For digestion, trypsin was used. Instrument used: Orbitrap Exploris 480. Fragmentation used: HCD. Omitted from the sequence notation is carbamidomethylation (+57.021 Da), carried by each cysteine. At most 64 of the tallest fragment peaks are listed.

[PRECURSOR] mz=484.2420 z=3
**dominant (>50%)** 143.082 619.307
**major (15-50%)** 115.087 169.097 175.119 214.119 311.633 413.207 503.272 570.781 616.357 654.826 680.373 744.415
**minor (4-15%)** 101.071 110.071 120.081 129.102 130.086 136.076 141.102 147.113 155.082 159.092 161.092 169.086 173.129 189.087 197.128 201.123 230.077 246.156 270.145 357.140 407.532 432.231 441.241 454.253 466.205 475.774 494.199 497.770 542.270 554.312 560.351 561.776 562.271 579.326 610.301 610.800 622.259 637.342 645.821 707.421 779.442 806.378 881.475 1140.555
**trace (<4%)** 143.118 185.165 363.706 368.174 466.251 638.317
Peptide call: AAAPGSDHQLAWAR
Assignment confidence: firm
Lower-ranked matches: none
Modifications: none; Calculated mass: 1449.7113 Da; Precursor mass error: -4.9 ppm; Intensity explained: 71%; Bonds covered: 11 of 13; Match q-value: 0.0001; Neutral mass: 1449.704 Da; Residues whose order the peaks leave open: S6-D7
Fragment matches: {"y11++": 619.31, "b2": 143.08, "y11+++": 413.21, "a2": 115.09, "y10++": 570.78, "y4": 503.27, "y5": 616.36, "y12++": 654.83, "int(AP)": 169.10, "y6": 744.42, "b3": 214.12, "y1": 175.12, "y7": 881.48, "y3": 432.23, "int(PGSD)": 357.14, "imm H": 110.07, "int(PGSDH)": 494.20, "y11-NH3++": 610.80, "y7++": 441.24, "y11-H2O++": 610.30, "int(AP-CO)": 141.10, "y9++": 542.27, "imm W": 159.09, "y2": 246.16, "imm Q": 101.07, "y10": 1140.56, "y10-H2O++": 561.78, "int(PGSDHQ)": 622.26, "int(PG)": 155.08, "y10-NH3++": 562.27, "y12-H2O++": 645.82}